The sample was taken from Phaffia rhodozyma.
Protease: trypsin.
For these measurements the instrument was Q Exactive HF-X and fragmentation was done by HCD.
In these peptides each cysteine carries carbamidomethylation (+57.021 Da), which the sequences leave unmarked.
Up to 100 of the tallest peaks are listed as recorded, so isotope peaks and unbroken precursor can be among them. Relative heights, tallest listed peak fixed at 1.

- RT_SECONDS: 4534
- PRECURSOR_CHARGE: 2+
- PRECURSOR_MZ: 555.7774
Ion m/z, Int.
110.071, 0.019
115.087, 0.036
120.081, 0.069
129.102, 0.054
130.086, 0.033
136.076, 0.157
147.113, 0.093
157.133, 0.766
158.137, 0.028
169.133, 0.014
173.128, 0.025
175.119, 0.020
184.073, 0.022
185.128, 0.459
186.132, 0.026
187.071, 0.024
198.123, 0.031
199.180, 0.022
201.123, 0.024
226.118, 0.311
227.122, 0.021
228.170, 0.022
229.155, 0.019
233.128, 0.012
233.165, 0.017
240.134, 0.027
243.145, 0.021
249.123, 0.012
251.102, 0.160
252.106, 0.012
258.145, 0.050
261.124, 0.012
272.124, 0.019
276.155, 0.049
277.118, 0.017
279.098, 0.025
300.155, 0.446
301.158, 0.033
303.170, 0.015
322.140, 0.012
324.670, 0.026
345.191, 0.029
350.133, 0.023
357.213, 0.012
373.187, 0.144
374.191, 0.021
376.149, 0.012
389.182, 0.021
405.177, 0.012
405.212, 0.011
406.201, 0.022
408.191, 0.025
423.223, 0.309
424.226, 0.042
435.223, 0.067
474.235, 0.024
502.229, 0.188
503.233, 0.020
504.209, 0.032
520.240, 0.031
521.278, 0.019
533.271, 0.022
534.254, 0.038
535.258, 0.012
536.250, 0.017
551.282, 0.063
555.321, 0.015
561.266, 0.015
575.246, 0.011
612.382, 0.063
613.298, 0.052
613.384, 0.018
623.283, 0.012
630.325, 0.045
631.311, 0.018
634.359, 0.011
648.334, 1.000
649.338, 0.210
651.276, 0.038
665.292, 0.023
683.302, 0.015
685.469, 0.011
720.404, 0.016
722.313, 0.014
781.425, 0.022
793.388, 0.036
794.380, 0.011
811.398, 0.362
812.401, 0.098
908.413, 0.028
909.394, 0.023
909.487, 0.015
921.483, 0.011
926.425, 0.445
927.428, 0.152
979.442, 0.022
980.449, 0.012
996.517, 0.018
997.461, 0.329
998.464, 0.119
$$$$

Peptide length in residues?
Its length is 9 residues.

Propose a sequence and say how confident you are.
{"LADYPQFEK": 0.99}

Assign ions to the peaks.
648.334 [y5], 157.133 [a2], 185.128 [b2], 300.155 [b3], 926.425 [y7], 811.398 [y6], 997.461 [y8], 226.118 [int PQ], 423.223 [y3], 649.338 [y5 iso1], 502.229 [int PQFE], 251.102 [int DY-CO], 136.076 [immonium Y], 927.428 [y7 iso1], 373.187 [int PQF], 998.464 [y8 iso1], 812.401 [y6 iso1], 147.113 [y1], 120.081 [immonium F], 551.282 [y4], 129.102 [y1-H2O], 258.145 [y2-H2O], 276.155 [y2], 630.325 [y5-H2O], 424.226 [y3 iso1], 534.254 [y4-NH3], 793.388 [y6-H2O], 130.086 [y1-NH3], 301.158 [b3 iso1], 504.209 [int DYPQ], 198.123 [int PQ-CO], 908.413 [y7-H2O], 158.137 [a2 iso1], 186.132 [b2 iso1], 324.670 [y5++], 279.098 [int DY], 187.071 [int AD], 350.133 [int ADY], 909.394 [y7-NH3], 533.271 [y4-H2O], 979.442 [y8-H2O], 406.201 [y6++], 389.182 [int YPQ], 374.191 [int PQF iso1], 227.122 [int PQ iso1], 503.233 [int PQFE iso1], 631.311 [y5-NH3], 277.118 [int FE], 536.250 [int YPQF], 261.124 [int YP], 980.449 [y8-H2O iso1], 376.149 [int DYP], 233.128 [int YP-CO], 405.177 [int QFE], 249.123 [int FE-CO], 252.106 [int DY-CO iso1], 535.258 [y4-NH3 iso1], 405.212 [y3-H2O]

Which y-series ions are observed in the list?
y1, y2, y3, y4, y5, y6, y7 and y8.

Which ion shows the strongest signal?
m/z 648.334 represents y5, namely the last 5 residues (PQFEK), charge 1+.

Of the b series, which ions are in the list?
b2 and b3.

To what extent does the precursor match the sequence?
Calculated m/z 555.7769 implies an error of +0.8 ppm.